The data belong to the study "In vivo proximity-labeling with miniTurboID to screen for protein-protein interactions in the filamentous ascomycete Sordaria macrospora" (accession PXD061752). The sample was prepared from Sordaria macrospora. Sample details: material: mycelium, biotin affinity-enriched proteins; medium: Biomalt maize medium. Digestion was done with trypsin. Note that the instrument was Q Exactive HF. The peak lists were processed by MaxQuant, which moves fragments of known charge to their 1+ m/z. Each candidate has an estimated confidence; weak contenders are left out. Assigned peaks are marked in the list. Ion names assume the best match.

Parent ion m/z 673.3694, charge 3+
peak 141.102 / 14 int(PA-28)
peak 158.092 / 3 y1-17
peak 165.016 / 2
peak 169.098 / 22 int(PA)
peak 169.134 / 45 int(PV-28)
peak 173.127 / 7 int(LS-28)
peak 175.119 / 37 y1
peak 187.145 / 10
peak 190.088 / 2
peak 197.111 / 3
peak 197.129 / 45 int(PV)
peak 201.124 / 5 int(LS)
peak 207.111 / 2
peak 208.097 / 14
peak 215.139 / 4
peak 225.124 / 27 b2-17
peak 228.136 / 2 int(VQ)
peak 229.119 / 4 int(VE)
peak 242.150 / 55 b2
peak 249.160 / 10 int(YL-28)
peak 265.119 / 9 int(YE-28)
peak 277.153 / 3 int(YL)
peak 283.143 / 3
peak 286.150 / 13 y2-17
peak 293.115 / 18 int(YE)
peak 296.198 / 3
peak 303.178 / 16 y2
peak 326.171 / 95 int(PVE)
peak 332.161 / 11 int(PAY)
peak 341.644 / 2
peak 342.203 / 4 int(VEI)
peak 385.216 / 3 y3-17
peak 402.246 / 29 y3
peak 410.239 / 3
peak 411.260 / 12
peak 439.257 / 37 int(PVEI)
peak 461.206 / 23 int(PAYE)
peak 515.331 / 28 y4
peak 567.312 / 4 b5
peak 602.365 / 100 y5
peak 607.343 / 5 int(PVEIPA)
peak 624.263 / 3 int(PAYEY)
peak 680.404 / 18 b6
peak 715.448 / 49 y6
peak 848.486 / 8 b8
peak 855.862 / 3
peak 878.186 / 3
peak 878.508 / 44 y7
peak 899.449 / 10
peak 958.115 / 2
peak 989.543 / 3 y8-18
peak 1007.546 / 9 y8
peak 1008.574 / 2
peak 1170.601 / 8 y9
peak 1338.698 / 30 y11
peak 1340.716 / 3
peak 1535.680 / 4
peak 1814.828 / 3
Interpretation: LQPVEIPAYEYLSLVQR (confident)
PTMs: none | Elemental formula: C94H148N22O27 | Calculated mass: 2017.0884 Da | Bond coverage: 12 of 16 | From protein: MOB2 protein (SMACR_04592, A0A8S9A766) | Position in protein: 175-191 | Protein's organism: Sordaria macrospora | Measured neutral mass: 2017.086 Da